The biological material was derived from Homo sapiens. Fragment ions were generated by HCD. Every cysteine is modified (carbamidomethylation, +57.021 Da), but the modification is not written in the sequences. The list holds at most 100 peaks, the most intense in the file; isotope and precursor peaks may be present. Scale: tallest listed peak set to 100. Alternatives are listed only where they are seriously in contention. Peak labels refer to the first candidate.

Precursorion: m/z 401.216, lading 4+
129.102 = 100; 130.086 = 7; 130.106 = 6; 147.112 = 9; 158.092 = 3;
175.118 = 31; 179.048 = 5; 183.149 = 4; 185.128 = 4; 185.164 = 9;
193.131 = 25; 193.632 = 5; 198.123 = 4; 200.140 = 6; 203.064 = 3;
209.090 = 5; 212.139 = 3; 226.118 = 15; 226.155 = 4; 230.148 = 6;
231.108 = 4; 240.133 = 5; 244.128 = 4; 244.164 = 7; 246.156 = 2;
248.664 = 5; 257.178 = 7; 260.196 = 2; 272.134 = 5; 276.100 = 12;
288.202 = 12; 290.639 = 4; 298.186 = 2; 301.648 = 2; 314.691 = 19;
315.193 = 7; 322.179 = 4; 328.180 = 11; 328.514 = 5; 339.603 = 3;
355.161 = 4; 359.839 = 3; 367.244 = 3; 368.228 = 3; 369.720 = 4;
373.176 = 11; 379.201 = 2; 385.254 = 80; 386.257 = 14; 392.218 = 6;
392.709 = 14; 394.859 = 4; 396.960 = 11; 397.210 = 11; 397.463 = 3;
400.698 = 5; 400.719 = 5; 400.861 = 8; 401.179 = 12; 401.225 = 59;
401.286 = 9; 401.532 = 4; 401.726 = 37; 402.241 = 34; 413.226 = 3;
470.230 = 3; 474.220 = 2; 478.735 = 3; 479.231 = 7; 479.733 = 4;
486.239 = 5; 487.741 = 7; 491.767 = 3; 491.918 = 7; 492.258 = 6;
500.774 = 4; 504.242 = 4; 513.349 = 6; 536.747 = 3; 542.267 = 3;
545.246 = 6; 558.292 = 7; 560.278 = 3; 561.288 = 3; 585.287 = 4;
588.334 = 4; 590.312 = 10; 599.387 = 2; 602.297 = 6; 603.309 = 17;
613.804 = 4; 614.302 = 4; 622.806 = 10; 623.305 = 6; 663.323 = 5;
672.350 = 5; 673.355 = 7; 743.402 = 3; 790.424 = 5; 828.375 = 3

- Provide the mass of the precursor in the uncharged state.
  Applying (m/z − 1.00728) × 4 yields 1600.835 Da.

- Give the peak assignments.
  {"175.118": "y1 +R", "288.202": "y2 +I", "385.254": "y3 +P", "193.131": "y3^2", "513.349": "y4 +K", "257.178": "y4^2", "314.691": "y5^2 +D", "743.402": "y6 +D", "500.774": "y8^2 +EK", "622.806": "y10^2 +ED", "491.918": "y12^3 +TK", "230.148": "b2 +KT", "487.741": "b8^2", "158.092": "y1-NH3", "367.244": "y3-H2O", "368.228": "y3-NH3", "248.664": "y4-NH3^2", "491.767": "y8-H2O^2", "613.804": "y10-H2O^2", "212.139": "b2-H2O", "585.287": "b5-NH3", "478.735": "b8-H2O^2", "479.231": "b8-NH3^2", "536.747": "b9-NH3^2", "396.960": "precursor-NH3^4", "226.155": "int(KP)", "244.128": "int(KD)", "474.220": "int(TKED)", "193.632": "y3^2 isotope", "315.193": "y5^2 isotope", "386.257": "y3 isotope", "397.210": "precursor-NH3^4 isotope", "397.463": "precursor-NH3^4 2nd isotope", "479.733": "b8-NH3^2 isotope", "614.302": "y10-H2O^2 isotope", "623.305": "y10^2 isotope"}

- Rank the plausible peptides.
  KTKEDEKDDKPIR, 99%

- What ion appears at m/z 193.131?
  m/z 193.131 is labelled y3^2, which refers to the last 3 residues (PIR), charge 2+.